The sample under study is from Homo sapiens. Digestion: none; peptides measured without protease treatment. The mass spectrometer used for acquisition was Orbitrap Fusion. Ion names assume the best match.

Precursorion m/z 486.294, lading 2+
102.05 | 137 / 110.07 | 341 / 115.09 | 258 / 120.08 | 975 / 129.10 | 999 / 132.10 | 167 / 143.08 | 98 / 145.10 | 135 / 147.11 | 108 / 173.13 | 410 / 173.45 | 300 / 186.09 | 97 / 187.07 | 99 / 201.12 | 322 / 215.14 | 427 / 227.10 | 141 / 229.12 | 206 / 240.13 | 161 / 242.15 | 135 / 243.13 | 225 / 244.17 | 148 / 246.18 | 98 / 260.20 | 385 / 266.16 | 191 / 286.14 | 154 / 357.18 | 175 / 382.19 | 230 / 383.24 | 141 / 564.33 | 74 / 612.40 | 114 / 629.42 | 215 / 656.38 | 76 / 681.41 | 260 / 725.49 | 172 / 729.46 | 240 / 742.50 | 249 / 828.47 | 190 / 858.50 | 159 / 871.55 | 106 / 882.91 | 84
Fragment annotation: 132.10 y1, 260.20 y2, 729.46 y6, 858.50 y7, 243.13 b2, 357.18 b3, 215.14 a2, 102.05 Imm-E
Suggested sequence: LENLIEKL
Confidence: 80%
Neutral mass: 970.573 Da